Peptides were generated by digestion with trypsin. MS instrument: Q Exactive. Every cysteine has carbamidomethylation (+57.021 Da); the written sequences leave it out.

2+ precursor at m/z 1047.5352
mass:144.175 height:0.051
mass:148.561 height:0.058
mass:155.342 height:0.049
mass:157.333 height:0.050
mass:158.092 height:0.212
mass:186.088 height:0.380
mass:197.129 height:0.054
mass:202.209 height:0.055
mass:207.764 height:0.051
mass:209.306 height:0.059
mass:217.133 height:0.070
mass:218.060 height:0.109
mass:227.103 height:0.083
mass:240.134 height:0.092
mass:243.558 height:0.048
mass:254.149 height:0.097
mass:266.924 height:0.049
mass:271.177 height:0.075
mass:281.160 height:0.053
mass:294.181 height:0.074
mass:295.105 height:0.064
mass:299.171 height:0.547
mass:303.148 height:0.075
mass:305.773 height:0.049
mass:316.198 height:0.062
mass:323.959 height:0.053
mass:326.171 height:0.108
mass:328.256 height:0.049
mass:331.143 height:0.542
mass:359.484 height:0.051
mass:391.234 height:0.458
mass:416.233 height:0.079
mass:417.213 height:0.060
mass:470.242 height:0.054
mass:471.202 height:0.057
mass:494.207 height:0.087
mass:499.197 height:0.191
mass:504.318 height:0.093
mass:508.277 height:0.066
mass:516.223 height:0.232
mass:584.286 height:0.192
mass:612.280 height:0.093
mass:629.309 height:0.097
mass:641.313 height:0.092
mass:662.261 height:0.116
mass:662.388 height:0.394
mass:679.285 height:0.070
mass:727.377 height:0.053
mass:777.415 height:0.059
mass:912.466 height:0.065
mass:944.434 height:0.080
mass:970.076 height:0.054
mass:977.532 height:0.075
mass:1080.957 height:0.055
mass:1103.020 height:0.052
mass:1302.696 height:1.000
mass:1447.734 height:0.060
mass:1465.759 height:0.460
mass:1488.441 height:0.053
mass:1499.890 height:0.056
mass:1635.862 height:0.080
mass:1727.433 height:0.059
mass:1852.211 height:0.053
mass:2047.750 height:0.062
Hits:
#1 NALCGIYPEVTVDGTLPFK, 99%
PTMs: only the fixed ones | Elemental formula: C95H148N22O29S | Monoisotopic mass: 2093.0503 Da | Explained intensity: 68% | Bonds covered: 12 of 18 | Order taken from the database: N1-A2, P8-V10, T11-V12, G14-T15, F18-K19
Explained peaks: 294.181 -> y2, 391.234 -> y3, 504.318 -> y4, 662.388 -> y6, 777.415 -> y7, 977.532 -> y9, 1302.696 -> y12, 1465.759 -> y13, 1635.862 -> y15, 186.088 -> b2, 299.171 -> b3, 516.223 -> b5, 629.309 -> b6, 281.160 -> b3-H2O, 499.197 -> b5-NH3, 612.280 -> b6-NH3, 158.092 -> a2, 271.177 -> a3, 218.060 -> internal-CG, 227.103 -> internal-PE, 326.171 -> internal-PEV, 331.143 -> internal-LCG, 494.207 -> internal-CGIY, 641.313 -> internal-PEVTVD